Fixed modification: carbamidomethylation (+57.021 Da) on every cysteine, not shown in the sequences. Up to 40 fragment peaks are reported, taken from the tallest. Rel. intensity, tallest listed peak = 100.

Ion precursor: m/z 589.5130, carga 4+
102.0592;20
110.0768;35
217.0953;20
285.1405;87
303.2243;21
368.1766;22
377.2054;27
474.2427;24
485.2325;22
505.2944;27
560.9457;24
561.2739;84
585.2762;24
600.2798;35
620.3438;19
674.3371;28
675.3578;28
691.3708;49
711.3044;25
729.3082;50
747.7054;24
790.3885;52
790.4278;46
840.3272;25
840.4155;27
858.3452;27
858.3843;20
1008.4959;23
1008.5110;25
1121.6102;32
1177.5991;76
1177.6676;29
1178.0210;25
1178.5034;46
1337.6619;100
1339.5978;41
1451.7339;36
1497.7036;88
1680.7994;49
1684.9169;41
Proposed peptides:
1. FHTVDEECSELSMVADKTEK [fairly high, 90%]
Modified residues: only the fixed ones
Formula: C98H155N25O38S2
Explained intensity: 36%
Bonds covered: 9 of 19
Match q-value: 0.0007
From protein: Major urinary protein 14 (Mup14, B8JI96)
Protein positions: 45-64
Order not shown by the fragments: F1-D5, S9-L11, S12-M13, A15-D16, T18-K20
Peaks accounted for:
b3-H2O: 368.18
y3: 377.21
y4: 505.29
b5: 600.28
y6-NH3: 674.34
y6: 691.37
b6-H2O: 711.30
b6: 729.31
y7: 790.43
y9: 1008.50
p^2: 1178.02
y12: 1337.66
y13: 1497.70

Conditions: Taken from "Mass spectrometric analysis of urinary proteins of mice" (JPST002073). Biological source: Mus musculus. The sample: material: urine. Enzyme used for proteolysis: trypsin. The measurements were made on TripleTOF 5600.